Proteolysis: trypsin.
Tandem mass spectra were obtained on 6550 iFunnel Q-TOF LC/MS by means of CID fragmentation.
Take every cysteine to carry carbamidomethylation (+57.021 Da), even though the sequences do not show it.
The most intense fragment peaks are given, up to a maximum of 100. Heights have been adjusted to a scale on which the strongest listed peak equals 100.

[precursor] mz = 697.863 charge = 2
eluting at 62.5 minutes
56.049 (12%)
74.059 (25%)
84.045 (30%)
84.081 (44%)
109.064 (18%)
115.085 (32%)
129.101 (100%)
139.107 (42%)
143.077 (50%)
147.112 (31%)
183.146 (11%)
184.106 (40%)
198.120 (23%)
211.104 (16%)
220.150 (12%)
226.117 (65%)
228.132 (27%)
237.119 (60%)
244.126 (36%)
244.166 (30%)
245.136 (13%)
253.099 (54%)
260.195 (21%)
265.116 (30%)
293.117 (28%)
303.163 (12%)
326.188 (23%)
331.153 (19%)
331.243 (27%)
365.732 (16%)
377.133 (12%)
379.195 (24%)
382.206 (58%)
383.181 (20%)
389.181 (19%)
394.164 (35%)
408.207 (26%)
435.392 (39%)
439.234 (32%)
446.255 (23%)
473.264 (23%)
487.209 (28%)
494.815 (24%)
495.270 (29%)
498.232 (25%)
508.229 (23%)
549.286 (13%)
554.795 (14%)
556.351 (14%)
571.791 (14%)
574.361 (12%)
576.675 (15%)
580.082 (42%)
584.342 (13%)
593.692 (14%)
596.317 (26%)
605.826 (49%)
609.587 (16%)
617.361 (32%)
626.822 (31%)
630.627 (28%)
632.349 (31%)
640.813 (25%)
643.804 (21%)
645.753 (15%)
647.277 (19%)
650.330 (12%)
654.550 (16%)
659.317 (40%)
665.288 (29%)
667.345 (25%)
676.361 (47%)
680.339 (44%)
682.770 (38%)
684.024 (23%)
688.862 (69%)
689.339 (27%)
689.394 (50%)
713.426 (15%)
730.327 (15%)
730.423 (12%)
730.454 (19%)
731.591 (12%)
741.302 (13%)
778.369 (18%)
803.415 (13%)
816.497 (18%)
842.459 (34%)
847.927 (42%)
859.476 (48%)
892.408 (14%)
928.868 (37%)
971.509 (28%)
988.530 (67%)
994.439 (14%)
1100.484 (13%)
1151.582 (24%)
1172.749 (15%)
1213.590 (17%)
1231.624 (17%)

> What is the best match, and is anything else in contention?
AATYEEIK(+43.01)DAIK, probability 0.90

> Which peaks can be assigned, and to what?
imm. T = 74.059 | imm. E-H2O = 84.045 | imm. K-NH3 = 84.081 | a2+ = 115.085 | y1-H2O+ = 129.101 | y1+ = 147.112 | b3-H2O+ = 226.117 | b3+ = 244.126 | y2+ = 260.195 | y6++ = 365.732 | b4-H2O+ = 389.181 | y4+ = 446.255 | y5+ = 617.361 | y10++ = 626.822 | b6-H2O+ = 647.277 | b6+ = 665.288 | parent-H2O++ = 688.862 | parent-NH3++ = 689.339 | y6-NH3+ = 713.426 | y6+ = 730.454 | b7+ = 778.369 | y7-NH3+ = 842.459 | y7+ = 859.476 | y8-NH3+ = 971.509 | y8+ = 988.530 | y9+ = 1151.582